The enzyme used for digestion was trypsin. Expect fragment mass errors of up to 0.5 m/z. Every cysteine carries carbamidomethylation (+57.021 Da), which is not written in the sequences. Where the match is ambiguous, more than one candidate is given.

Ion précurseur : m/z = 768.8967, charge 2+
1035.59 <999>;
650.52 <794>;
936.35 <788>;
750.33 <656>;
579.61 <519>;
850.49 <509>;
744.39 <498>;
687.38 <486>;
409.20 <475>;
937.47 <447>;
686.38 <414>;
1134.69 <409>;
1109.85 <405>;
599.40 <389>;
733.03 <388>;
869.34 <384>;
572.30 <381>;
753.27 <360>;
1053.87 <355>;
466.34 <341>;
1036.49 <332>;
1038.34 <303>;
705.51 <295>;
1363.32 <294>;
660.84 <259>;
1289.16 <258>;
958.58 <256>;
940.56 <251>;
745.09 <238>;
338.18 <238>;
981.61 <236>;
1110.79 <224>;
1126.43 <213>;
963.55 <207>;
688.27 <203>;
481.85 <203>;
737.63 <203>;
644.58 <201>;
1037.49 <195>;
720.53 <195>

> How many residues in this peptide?
It contains 15 residues.

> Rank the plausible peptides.
AAGDIAGMTVALQYR [99%]

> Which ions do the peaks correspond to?
y2 (338.18); y3 (466.34); y4 (579.61); y5 (650.52); y7 (850.49); y8 (981.61); y9 (1038.34); y10 (1109.85); b8 (687.38); b11 (958.58); y8-H2O (963.55); b11-H2O (940.56); b8 iso1 (688.27); y10 iso1 (1110.79)

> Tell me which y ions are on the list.
y2, y3, y4, y5, y7, y8, y9 and y10.